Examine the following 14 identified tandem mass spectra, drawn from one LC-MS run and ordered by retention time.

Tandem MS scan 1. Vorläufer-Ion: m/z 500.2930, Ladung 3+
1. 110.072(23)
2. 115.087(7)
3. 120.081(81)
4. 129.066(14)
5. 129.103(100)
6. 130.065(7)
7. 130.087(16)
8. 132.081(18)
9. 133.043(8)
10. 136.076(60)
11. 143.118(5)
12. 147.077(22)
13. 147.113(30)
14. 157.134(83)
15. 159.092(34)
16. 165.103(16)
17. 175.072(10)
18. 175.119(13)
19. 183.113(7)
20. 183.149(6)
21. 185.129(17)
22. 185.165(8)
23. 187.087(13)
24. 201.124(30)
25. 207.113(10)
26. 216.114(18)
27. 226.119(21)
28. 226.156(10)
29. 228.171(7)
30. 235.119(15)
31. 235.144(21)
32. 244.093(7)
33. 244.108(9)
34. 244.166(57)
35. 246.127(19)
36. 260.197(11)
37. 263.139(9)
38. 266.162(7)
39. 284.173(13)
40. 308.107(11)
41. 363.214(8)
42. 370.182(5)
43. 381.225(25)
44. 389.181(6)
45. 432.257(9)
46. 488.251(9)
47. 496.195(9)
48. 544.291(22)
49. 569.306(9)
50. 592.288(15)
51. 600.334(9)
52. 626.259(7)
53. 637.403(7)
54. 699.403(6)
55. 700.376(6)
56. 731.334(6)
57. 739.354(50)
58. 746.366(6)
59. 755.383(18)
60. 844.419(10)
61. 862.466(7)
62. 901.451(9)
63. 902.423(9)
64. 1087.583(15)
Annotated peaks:
y1-H2O 129.10
a2 157.13
Imm-Y 136.08
y2 244.17
y1 147.11
y9++ 544.29
b2 185.13
y1-NH3 130.09
y9 1087.58
y2-H2O 226.16
y5 600.33
internal PQYV 488.25
b6 637.40
y7 862.47
internal PQY 389.18
internal PQYVDQ 731.33
y6 699.40
Likeliest peptide: AIVKPQYVDQIPK - 0.99
Bond coverage: 7 of 12; Protein: ATP-binding cassette sub-family E member 1 (abce1, A0A8C4DTH6); Precursor neutral mass: 1497.857 Da
Apparently also in the isolation window: VYFC(+57.02)GSIR, 2+, precursor 501.25. Ions: y1 175.12, b2 263.14, y4 432.26, y5 592.29, y6 739.35, y7 902.42

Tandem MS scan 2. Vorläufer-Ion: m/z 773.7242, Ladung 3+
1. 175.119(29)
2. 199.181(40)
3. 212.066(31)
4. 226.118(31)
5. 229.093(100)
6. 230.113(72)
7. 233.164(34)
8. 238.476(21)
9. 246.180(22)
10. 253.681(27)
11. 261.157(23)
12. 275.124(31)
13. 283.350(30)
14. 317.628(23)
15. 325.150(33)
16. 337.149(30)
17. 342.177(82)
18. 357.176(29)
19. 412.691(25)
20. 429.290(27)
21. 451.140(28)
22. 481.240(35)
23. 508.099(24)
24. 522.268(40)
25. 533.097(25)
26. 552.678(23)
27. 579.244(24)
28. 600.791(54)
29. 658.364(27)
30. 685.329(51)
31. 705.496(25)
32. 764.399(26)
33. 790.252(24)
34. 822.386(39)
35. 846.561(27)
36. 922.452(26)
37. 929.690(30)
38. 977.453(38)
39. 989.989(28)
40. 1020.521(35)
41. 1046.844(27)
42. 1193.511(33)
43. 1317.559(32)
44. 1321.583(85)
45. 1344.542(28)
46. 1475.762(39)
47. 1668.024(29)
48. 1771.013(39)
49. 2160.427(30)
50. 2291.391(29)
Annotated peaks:
b2 229.09
b3 342.18
b10++ 600.79
y5 685.33
y4 522.27
y6 822.39
y12 1475.76
y8 1020.52
b3-NH3 325.15
b2-NH3 212.07
internal IQD 357.18
y2 261.16
Likeliest peptide: NNLVEHHIQDVVVHYNFNK - 0.99
Bond coverage: 9 of 18; Protein: Dolichyl-diphosphooligosaccharide--protein glycosyltransferase subunit 1 (rpn1, A0A8C4HS16); Precursor neutral mass: 2318.151 Da

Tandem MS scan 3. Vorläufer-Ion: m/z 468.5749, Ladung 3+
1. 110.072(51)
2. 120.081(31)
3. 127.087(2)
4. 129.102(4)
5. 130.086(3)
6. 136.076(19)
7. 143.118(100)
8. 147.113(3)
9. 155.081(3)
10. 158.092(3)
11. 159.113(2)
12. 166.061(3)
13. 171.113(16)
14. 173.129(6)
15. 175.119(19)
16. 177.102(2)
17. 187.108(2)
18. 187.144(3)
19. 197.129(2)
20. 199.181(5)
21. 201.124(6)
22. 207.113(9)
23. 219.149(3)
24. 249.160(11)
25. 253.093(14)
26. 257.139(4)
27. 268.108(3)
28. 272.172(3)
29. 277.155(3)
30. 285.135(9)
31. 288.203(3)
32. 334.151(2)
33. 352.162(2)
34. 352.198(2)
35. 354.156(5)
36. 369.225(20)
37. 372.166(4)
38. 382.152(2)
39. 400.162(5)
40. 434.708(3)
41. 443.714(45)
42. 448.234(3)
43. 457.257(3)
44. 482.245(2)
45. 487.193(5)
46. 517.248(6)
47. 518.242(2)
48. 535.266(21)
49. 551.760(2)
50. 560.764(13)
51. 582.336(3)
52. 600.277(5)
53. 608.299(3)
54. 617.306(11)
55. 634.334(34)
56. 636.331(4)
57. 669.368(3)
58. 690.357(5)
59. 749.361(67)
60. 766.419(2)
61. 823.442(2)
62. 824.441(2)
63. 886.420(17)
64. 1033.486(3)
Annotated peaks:
a2 143.12
y6 749.36
Imm-H 110.07
y7++ 443.71
y5 634.33
Imm-F 120.08
y4 535.27
y1 175.12
y7 886.42
b2 171.11
internal HD 253.09
y9++ 560.76
y10++ 617.31
internal FH 285.14
internal LS-CO 173.13
y8++ 517.25
internal LS 201.12
internal SFH-H2O 354.16
internal FHD 400.16
internal SFHD 487.19
internal FH-CO 257.14
internal SFH 372.17
y10-H2O++ 608.30
y7-H2O++ 434.71
y3 448.23
y2 288.20
y1-NH3 158.09
y8 1033.49
internal VS 187.11
internal VS-CO 159.11
y4-NH3 518.24
internal HDV 352.16
y9-H2O++ 551.76
Likeliest peptide: GLLSFHDVSC(+57.02)IR - 0.99
Bond coverage: 10 of 11; Protein: Metalloendopeptidase (A0A8C4I9E4); Precursor neutral mass: 1402.703 Da

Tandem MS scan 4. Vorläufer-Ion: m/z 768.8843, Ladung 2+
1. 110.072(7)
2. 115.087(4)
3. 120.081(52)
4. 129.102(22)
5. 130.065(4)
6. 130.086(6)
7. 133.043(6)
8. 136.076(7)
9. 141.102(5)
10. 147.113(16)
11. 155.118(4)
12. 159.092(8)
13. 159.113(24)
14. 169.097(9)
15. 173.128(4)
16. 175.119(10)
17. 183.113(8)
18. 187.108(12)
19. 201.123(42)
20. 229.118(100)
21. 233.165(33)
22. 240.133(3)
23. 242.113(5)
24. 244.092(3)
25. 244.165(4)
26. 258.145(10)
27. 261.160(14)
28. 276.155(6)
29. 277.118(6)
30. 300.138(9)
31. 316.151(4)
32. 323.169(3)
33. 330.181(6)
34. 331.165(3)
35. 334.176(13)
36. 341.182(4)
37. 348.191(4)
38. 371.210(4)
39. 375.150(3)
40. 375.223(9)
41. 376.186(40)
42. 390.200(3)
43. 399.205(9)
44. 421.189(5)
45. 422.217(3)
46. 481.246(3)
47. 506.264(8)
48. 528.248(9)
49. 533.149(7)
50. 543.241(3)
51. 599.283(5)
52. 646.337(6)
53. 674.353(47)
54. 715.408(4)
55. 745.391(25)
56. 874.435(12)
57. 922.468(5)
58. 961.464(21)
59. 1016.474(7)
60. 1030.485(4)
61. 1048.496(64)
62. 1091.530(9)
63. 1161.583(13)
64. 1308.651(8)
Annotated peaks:
b2 229.12
y10 1048.50
Imm-F 120.08
y6 674.35
a2 201.12
b3 376.19
internal FI-CO 233.17
y7 745.39
y1-H2O 129.10
y9 961.46
y1 147.11
internal FI 261.16
y11 1161.58
y8 874.44
y2-H2O 258.15
internal PAM 300.14
y3 375.22
internal PAMV 399.21
internal PAMVE 528.25
internal AP 169.10
y4 506.26
y12 1308.65
y2 276.16
y1-NH3 130.09
internal EF 277.12
internal AP-CO 141.10
a3 348.19
y10-H2O 1030.49
internal SSEA 375.15
internal APA 240.13
internal EFI 390.20
Likeliest peptide: VEFISSEAPAMVEK - 0.99
Bond coverage: 11 of 13; Precursor neutral mass: 1535.754 Da

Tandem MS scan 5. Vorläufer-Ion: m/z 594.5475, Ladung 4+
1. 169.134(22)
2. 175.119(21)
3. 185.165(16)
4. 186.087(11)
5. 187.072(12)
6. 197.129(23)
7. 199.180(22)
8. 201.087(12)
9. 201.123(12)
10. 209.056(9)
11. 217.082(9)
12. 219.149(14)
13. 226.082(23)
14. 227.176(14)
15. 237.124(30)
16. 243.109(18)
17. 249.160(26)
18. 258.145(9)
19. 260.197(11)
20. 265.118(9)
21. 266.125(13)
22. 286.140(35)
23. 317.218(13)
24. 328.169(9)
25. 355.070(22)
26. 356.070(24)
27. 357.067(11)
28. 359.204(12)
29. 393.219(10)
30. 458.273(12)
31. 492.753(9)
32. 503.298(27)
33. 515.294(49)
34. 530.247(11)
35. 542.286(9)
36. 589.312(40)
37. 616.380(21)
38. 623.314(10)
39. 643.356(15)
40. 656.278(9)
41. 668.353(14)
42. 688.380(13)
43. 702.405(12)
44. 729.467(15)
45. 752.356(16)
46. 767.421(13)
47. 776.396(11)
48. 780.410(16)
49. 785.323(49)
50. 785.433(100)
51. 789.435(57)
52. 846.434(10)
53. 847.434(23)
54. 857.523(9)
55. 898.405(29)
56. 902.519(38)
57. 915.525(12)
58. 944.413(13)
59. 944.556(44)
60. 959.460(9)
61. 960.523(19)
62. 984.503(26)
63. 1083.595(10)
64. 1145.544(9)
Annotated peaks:
y5 515.29
a2 249.16
y9 984.50
y1 175.12
y7 780.41
y6 643.36
y15-H2O++ 776.40
y10++ 542.29
y9++ 492.75
Likeliest peptide: LYESLEAETGQAVGFHQPGSVR - 0.90
Bond coverage: 6 of 21; Protein: Dimethylglycine dehydrogenase, mitochondrial (dmgdh, A0A8C4DC00); Precursor neutral mass: 2374.161 Da
Apparently also in the isolation window: NQSQLIWGIK, 2+, precursor 593.83. Ions: b2 243.11, y2 260.20, y3 317.22, y4 503.30, y5 616.38, y6 729.47, y7 857.52, y8 944.56

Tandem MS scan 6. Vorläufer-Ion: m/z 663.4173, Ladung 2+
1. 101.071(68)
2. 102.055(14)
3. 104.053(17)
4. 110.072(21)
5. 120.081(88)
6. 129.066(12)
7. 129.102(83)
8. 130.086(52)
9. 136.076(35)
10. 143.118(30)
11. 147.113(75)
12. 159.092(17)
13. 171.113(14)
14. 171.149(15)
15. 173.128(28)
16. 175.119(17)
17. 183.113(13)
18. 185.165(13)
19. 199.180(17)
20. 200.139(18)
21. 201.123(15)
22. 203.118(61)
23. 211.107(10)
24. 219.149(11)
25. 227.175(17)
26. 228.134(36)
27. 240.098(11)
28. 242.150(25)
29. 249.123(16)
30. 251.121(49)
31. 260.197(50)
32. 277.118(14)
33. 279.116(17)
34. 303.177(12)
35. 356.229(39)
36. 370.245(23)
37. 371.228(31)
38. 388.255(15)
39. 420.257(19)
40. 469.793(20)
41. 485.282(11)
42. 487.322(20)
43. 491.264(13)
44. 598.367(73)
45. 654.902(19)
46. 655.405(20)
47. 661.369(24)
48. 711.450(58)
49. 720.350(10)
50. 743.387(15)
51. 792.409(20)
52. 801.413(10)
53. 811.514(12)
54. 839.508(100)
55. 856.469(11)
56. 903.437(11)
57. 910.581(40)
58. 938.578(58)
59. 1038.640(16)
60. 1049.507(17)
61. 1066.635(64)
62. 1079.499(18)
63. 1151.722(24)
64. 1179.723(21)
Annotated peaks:
b8 839.51
y1-H2O 129.10
y1 147.11
b6 598.37
Imm-Q 101.07
b10 1066.64
b9 938.58
b7 711.45
y1-NH3 130.09
y2 260.20
a9 910.58
b7++ 356.23
internal QV 228.13
y3-NH3 371.23
internal GL-CO 143.12
internal SL-CO 173.13
internal LQ 242.15
y11-H2O 1151.72
y3-H2O 370.25
b11 1179.72
b9++ 469.79
precursor-NH3++ isotope 655.41
y4 487.32
b8++ 420.26
precursor-NH3++ 654.90
internal QV-CO 200.14
internal LL 227.18
internal LL-CO 199.18
a10 1038.64
y3 388.26
internal SL 201.12
internal GL 171.11
internal SL-H2O 183.11
a8 811.51
b5 485.28
Likeliest peptide: RGLASLLQVQLK - 0.99
Bond coverage: 7 of 11; Protein: Vitellogenin domain-containing protein (mttp, A0A8C4DHA7); Precursor neutral mass: 1324.820 Da
Apparently also in the isolation window: FMEQMGINMVK, 2+, precursor 664.31. Ions: b2 279.12, y4 491.26, y6 661.37, y7 792.41, y9 1049.51

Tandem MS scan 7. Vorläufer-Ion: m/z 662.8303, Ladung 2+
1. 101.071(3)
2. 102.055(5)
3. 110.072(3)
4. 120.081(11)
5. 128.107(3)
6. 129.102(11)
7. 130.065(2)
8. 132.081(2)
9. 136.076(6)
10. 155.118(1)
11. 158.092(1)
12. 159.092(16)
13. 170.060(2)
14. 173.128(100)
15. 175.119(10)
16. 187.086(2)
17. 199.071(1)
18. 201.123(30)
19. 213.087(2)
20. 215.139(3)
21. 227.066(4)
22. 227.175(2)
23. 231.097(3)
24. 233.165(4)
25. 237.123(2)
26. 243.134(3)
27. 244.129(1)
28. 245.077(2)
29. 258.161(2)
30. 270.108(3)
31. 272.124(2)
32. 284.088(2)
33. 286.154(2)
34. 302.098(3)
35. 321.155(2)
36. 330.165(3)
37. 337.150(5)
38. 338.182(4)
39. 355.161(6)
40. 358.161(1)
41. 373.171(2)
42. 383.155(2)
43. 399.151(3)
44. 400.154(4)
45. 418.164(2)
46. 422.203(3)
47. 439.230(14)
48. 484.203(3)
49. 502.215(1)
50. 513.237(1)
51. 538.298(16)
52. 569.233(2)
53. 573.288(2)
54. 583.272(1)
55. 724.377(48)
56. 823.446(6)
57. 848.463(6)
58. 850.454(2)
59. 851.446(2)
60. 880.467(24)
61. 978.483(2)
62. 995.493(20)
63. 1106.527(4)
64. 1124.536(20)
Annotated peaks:
a2 173.13
y5 724.38
b2 201.12
y7 880.47
y9 1124.54
y8 995.49
y4 538.30
Imm-W 159.09
y3 439.23
y1 175.12
y6 823.45
Imm-Y 136.08
Imm-E 102.06
internal ED-H2O 227.07
y9-H2O 1106.53
y2 338.18
internal LE 243.13
internal LE-CO 215.14
internal EDG 302.10
b3 330.17
y3-NH3 422.20
b5-H2O 484.20
y2-NH3 321.16
internal VW-CO 258.16
internal DGV 272.12
internal EDG-H2O 284.09
internal ED 245.08
internal VW 286.15
internal LED 358.16
y1-NH3 158.09
b6-H2O 583.27
b5 502.22
Likeliest peptide: SLEDGVWVTYR - 0.99
Bond coverage: 9 of 10; Protein: Sulfite oxidase (suox, A0A8C4EDH6); Precursor neutral mass: 1323.646 Da

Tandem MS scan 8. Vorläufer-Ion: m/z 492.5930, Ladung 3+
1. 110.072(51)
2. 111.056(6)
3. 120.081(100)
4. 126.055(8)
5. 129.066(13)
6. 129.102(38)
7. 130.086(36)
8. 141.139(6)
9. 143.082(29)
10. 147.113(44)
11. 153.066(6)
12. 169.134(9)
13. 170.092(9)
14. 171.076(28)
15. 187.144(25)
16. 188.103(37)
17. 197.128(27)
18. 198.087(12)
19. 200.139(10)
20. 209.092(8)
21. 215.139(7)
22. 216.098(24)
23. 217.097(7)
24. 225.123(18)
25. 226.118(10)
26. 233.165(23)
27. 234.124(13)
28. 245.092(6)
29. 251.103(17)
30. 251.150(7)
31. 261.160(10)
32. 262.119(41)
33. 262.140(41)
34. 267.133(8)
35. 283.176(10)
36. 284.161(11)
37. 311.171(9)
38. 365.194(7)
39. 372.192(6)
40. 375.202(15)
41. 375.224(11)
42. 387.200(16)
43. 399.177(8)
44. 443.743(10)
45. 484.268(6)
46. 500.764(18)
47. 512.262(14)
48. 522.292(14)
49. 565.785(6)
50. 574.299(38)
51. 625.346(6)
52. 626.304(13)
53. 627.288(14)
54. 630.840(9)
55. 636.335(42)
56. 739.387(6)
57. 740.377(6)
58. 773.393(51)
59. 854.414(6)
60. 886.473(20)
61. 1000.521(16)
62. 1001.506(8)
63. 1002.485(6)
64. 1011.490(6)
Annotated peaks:
Imm-F 120.08
y6 773.39
Imm-H 110.07
y1 147.11
y5 636.34
y2 262.14
internal FN 262.12
y1-H2O 129.10
y9++ 574.30
a2 188.10
y1-NH3 130.09
internal TL-H2O 197.13
internal TL-CO 187.14
b2 216.10
internal LF-CO 233.17
y7 886.47
y8++ 500.76
y6++ 387.20
y8 1000.52
internal LFN 375.20
y4 522.29
internal FNLH 512.26
internal FN-CO 234.12
b2-H2O 198.09
y3 375.22
y7++ 443.74
internal LF 261.16
y10++ 630.84
b3-H2O 311.17
internal HNF 399.18
internal LH 251.15
internal NLH 365.19
internal TL 215.14
y9-NH3++ 565.79
Likeliest peptide: NTLFNLHNFLDK - 0.99
Bond coverage: 10 of 11; Protein: Phosphatidylinositol-binding clathrin assembly protein (si:ch211-200p22.4, A0A8C4GE33); Precursor neutral mass: 1474.757 Da

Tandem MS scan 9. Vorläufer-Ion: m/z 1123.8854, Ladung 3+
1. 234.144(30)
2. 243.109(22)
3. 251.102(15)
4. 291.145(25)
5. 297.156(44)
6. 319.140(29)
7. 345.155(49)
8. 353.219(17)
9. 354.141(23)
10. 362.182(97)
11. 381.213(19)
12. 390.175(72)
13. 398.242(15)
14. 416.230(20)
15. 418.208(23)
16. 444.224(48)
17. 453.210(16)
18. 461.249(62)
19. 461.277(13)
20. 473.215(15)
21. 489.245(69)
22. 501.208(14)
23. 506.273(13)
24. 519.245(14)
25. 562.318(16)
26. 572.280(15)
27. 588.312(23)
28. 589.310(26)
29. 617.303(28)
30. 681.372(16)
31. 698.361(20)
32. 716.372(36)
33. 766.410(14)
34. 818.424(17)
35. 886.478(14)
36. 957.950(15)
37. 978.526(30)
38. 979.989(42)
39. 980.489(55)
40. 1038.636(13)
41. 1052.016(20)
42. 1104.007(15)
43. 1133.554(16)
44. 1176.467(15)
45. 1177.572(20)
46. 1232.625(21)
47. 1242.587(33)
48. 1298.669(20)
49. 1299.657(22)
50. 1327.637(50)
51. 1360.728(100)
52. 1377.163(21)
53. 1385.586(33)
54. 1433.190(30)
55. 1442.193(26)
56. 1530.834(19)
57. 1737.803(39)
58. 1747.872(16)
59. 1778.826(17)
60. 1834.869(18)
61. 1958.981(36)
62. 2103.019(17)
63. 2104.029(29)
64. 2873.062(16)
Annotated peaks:
y12 1360.73
a5 362.18
b5 390.18
b6 489.25
a6 461.25
y18++ isotope 980.49
y25++ 1327.64
y18++ 979.99
y18 1958.98
b8 716.37
y23++ 1242.59
y9 978.53
y2 234.14
y20 isotope 2104.03
internal GGGF 319.14
b7 617.30
a7 589.31
b4 243.11
y26++ 1377.16
b8-H2O 698.36
y20++ 1052.02
y14 1530.83
y20 2103.02
y5 562.32
y21++ 1133.55
y16 1747.87
internal QVGI 398.24
internal SY 251.10
b10 886.48
y4 461.28
Likeliest peptide: AGGGFVQVGIMSYGSPNGC(+57.02)GLPERPGVYTQVSK - 0.99
Bond coverage: 16 of 32; Protein: Peptidase S1 domain-containing protein (LOC127357031, A0A8P4PWG6); Precursor neutral mass: 3368.634 Da

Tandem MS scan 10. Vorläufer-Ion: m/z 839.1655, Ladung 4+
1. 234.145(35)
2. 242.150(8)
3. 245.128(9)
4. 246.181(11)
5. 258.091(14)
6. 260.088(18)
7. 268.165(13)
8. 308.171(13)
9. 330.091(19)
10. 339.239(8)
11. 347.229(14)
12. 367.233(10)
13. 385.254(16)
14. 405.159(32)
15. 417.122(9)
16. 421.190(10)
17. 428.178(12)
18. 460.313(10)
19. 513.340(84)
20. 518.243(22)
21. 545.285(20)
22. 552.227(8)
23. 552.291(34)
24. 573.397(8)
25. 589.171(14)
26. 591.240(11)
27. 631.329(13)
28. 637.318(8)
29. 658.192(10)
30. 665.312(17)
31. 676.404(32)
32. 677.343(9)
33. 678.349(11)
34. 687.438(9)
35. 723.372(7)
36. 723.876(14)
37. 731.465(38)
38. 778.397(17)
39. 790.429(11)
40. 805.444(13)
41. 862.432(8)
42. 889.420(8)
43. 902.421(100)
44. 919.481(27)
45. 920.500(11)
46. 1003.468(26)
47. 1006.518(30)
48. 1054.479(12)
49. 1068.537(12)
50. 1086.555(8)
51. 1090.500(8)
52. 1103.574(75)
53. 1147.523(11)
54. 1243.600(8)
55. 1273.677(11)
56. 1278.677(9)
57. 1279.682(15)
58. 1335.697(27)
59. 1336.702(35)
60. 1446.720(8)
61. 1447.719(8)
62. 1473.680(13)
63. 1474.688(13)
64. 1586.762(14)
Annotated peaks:
y5 513.34
y10 1103.57
y10++ 552.29
y6 676.40
b3 405.16
y9 1006.52
y8 919.48
internal PC(+57.02)FL 518.24
b6 778.40
b5 665.31
y7 805.44
internal PC(+57.02)FLL 631.33
internal GLP 268.17
internal PSNE 428.18
y2 246.18
y12 1273.68
internal PSNEY 591.24
internal PGLV 367.23
internal C(+57.02)FL 421.19
b2 245.13
y10-NH3 1086.56
b4 552.23
a5 637.32
Likeliest peptide: FPC(+57.02)FLLTEGEESKEHIYGLPSNEYPGLVK - 0.90
Bond coverage: 13 of 28; Protein: Peroxisomal sarcosine oxidase (pipox, A0A8C4E2U3); Precursor neutral mass: 3352.633 Da

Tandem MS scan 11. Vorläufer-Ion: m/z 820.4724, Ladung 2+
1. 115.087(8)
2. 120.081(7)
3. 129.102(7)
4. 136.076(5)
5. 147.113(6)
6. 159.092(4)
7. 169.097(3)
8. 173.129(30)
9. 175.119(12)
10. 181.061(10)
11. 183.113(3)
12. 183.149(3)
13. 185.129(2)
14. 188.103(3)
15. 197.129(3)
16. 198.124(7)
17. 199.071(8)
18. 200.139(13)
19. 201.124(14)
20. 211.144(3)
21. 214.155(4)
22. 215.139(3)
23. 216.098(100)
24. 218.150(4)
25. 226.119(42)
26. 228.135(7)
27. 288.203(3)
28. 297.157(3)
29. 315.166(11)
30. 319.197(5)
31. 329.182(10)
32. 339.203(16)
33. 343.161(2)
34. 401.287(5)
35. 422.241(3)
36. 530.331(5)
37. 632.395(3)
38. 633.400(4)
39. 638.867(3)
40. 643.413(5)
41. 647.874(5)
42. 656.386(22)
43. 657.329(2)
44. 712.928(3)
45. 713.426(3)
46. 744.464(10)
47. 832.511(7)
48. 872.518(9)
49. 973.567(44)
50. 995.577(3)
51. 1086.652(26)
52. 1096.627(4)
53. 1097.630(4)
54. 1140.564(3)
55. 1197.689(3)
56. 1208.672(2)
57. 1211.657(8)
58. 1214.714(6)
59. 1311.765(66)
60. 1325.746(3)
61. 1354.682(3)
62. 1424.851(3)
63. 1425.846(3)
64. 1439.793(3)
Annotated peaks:
b2 216.10
y11 1311.77
y8 973.57
internal PQ 226.12
y9 1086.65
y11++ 656.39
internal QIP 339.20
y1 175.12
y6 744.46
b3 329.18
y7 872.52
b2-NH3 199.07
internal PQ-CO 198.12
y10 1214.71
y5 643.41
y4 530.33
y11-NH3++ 647.87
y3 401.29
internal IT 215.14
y10-NH3 1197.69
internal IT-H2O 197.13
a2 188.10
y12++ isotope 713.43
y12++ 712.93
y2 288.20
internal IP 211.14
internal IP-CO 183.15
y12 isotope 1425.85
y12 1424.85
Likeliest peptide: SQIPQITQTLEILR - 0.99
Bond coverage: 12 of 13; Precursor neutral mass: 1638.930 Da
Apparently also in the isolation window: TVNLDTYSLSLLTAK, 2+, precursor 819.95. Ions: y1 147.11, b2 201.12, y2 218.15, b3 315.17, y3 319.20, y6 632.40, y8 832.51, y9 995.58, y10 1096.63, y11 1211.66

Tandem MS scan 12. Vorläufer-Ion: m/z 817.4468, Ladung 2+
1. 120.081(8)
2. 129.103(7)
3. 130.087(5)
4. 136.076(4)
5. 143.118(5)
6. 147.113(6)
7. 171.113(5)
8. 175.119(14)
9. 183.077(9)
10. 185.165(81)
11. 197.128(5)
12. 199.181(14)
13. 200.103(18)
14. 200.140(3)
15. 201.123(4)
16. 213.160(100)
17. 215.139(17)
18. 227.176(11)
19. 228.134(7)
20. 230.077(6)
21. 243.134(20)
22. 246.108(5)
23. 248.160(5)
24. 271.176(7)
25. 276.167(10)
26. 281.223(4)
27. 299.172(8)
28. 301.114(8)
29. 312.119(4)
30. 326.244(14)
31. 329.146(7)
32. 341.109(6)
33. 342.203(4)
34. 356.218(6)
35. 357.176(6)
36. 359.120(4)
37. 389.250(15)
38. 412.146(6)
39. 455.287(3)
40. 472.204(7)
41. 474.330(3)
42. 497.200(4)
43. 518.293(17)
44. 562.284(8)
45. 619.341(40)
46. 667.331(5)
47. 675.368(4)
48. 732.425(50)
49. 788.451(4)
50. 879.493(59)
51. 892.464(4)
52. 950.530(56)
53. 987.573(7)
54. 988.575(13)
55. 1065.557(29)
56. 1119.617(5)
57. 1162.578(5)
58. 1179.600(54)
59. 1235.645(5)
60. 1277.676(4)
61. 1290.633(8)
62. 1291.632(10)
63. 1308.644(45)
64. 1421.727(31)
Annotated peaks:
b2 213.16
a2 185.17
y7 879.49
y8 950.53
y10 1179.60
y6 732.43
y11 1308.64
y5 619.34
y12 1421.73
y9 1065.56
internal LE 243.13
internal LT 215.14
y4 518.29
y3 389.25
b3 326.24
internal LL-CO 199.18
y1 175.12
internal LL 227.18
y2 276.17
y11-H2O isotope 1291.63
y11-H2O 1290.63
internal NDA 301.11
Imm-F 120.08
internal LEND 472.20
internal END-H2O 341.11
internal LLE 356.22
internal ND 230.08
internal LEN 357.18
b6-NH3 667.33
internal LT-H2O 197.13
y10-NH3 1162.58
internal END 359.12
b4 455.29
Likeliest peptide: VLLENDAFLTELTR - 0.99
Bond coverage: 12 of 13; Protein: Signal recognition particle 14 kDa protein (srp14, A0A8C4GDD1); Precursor neutral mass: 1632.879 Da

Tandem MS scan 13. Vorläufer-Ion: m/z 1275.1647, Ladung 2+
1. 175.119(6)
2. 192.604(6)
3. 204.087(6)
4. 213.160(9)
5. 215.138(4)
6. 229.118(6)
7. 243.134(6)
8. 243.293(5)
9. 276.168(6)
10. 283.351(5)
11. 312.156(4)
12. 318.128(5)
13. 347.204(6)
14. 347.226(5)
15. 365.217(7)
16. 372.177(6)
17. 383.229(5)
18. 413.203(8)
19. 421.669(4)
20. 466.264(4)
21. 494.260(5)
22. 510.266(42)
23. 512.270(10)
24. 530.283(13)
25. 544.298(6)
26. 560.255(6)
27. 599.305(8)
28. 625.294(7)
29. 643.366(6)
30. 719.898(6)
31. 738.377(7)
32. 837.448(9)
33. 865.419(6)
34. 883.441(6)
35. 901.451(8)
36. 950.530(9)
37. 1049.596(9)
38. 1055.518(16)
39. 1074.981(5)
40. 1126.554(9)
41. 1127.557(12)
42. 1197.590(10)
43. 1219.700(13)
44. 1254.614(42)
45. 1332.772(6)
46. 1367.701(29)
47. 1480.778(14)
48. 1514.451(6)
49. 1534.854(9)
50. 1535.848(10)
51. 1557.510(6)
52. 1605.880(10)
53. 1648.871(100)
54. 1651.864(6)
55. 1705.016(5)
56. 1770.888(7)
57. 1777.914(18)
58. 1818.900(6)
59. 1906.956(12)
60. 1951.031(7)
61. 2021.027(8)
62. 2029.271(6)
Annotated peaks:
y16 1648.87
y4 510.27
y12 1254.61
y13 1367.70
y17 1777.91
y9 1055.52
y14 1480.78
b5 530.28
y18 1906.96
y10 isotope 1127.56
b5-H2O 512.27
y11 1197.59
y10 1126.55
b2 213.16
y7 837.45
b8 901.45
y6 738.38
y5 625.29
y2 276.17
y1 175.12
internal EL 243.13
internal LD 229.12
y3 347.20
b8-H2O 883.44
b6 643.37
internal ELE 372.18
b4-H2O 383.23
internal TSE 318.13
internal LT 215.14
Likeliest peptide: VLTSELEEPALLGAASMVLDYATR - 0.99
Bond coverage: 18 of 23; Protein: Bifunctional UDP-N-acetylglucosamine 2-epimerase/N-acetylmannosamine kinase (gne, A0A8C4E0Z5); Precursor neutral mass: 2548.315 Da

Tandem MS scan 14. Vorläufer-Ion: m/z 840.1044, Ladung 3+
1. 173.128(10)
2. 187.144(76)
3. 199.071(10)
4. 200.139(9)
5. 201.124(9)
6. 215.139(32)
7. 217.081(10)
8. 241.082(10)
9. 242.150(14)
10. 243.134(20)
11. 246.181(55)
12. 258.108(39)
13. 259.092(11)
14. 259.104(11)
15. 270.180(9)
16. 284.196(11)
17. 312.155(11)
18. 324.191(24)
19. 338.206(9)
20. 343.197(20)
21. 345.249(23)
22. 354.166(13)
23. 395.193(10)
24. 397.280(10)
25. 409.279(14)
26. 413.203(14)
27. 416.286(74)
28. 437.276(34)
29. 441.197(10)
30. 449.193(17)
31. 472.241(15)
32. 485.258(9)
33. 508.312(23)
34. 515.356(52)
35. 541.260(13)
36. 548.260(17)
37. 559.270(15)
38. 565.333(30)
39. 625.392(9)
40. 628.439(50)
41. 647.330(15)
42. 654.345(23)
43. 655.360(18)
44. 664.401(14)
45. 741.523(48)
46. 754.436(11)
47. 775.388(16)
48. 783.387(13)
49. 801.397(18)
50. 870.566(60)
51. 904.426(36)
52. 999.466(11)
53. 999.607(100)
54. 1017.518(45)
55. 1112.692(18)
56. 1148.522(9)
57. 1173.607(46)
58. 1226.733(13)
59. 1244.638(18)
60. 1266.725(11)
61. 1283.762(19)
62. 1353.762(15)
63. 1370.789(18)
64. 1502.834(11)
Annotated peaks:
y9 999.61
a2 187.14
y4 416.29
y8 870.57
y2 246.18
y5 515.36
y6 628.44
y7 741.52
internal QE 258.11
b2 215.14
y3 345.25
b6-H2O 654.35
internal IE 243.13
b3 343.20
y12 1283.76
y13 1370.79
b7 801.40
y10 1112.69
b5 559.27
b4 472.24
y13-NH3 1353.76
internal LQ 242.15
b7-H2O 783.39
y11 1226.73
b5-H2O 541.26
y12-NH3 1266.73
internal EE 259.09
b9-H2O 999.47
internal LVA 284.20
internal SGN 259.10
internal ES 217.08
internal LLVA 397.28
internal ES-H2O 199.07
internal EE-H2O 241.08
y3++ 173.13
internal SI 201.12
internal VAV 270.18
internal LEEL 485.26
b10 1148.52
Likeliest peptide: TLQESIESEMSGNLEELLVAVVK - 0.99
Bond coverage: 17 of 22; Protein: Annexin (anxa3b, A0A8C4DGW2); Precursor neutral mass: 2517.291 Da

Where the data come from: Taxon: Dicentrarchus labrax. Experimental condition: material: liver; time: 85 days of feeding. Protein digestion was performed with trypsin. Spectrometer: Q Exactive.